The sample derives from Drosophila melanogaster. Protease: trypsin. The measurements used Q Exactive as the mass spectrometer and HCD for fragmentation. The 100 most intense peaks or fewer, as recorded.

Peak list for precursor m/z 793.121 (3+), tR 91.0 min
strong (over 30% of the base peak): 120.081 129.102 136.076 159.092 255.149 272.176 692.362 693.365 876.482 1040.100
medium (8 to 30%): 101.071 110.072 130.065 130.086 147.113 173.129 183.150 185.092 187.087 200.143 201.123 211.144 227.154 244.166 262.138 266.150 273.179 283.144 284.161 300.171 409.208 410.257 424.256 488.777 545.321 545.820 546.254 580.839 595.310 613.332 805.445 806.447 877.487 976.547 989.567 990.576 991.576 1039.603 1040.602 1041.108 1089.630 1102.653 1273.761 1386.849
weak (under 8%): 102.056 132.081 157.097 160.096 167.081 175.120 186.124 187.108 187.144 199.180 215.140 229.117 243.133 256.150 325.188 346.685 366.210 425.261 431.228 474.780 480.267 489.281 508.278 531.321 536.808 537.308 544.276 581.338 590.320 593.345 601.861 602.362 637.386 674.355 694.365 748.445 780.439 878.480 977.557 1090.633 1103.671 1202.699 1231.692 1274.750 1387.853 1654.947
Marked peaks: 147.113 y1+ | 262.138 y2+ | 409.208 y3+ | 508.278 y4+ | 595.310 y5+ | 692.362 y6+ | 346.685 y6++ | 805.445 y7+ | 876.482 y8+ | 989.567 y9+ | 1102.653 y10+ | 1231.692 y11+ | 1654.947 y15+ | 1039.603 y19++ | 300.171 b2+ | 129.102 y1-H2O+ | 130.086 y1-NH3+ | 674.355 y6-H2O+ | 272.176 a2+ | 157.097 int. PS-CO | 167.081 int. PS-H2O | 183.150 int. IP-CO | 185.092 int. PS | 187.108 int. SV | 201.123 int. VE-CO | 211.144 int. IP | 215.140 int. EL-CO | 229.117 int. VE | 243.133 int. EL | 266.150 int. PSV-H2O | 284.161 int. PSV | 325.188 int. PLN | 424.256 int. PPTK | 431.228 int. PSVF | 546.254 int. PSVFD | 102.056 immonium E | 120.081 immonium F | 159.092 immonium W | 160.096 immonium W iso1 | 273.179 a2+ iso1 | 425.261 int. PPTK iso1 | 693.365 y6+ iso1 | 694.365 y6+ iso2 | 806.447 y7+ iso1 | 877.487 y8+ iso1 | 990.576 y9+ iso1 | 991.576 y9+ iso2 | 1040.100 y19++ iso1 | 1040.602 y19++ iso2 | 1041.108 y19++ iso3
ID: WIPPTKPLNVELLALPSVFDK (near certain, 99%)
Modifications: none
Chemical formula: C115H181N25O29
Matched intensity: 64%
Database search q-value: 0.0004